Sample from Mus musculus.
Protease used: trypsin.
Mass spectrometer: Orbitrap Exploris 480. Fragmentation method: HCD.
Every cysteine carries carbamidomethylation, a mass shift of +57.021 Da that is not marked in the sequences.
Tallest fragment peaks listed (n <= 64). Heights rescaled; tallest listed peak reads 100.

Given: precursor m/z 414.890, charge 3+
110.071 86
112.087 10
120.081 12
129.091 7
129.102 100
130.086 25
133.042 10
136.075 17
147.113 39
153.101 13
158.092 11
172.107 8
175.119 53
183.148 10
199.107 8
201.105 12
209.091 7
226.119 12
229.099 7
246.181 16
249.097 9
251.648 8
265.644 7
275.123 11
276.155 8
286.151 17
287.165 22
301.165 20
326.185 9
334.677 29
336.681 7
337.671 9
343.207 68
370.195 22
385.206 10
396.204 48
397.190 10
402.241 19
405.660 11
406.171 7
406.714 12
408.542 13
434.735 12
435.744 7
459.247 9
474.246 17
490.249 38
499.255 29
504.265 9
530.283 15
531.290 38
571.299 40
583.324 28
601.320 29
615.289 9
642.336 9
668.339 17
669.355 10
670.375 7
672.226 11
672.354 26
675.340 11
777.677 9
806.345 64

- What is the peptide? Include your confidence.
  ALHHAAAPMPAR [99%]

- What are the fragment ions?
  immonium H: 110.071
immonium R-NH3: 112.087
y1-NH3: 158.092
y3^2: 172.107
y1: 175.119
b5^2: 265.644
y5^2: 286.151
b6^2: 301.165
y3-NH3: 326.185
b7^2: 336.681
y3: 343.207
b8^2: 385.206
internal-APMP: 397.190
b4: 459.247
y4: 474.246
b10-H2O^2: 490.249
b10^2: 499.255
b5: 530.283
y5: 571.299
b6: 601.320
y6: 642.336
b7: 672.354

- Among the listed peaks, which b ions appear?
  b4, b5, b6, b7, b8 and b10.

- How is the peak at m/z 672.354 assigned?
  At m/z 672.354: b7, corresponding to the first 7 residues (ALHHAAA), charge 1+.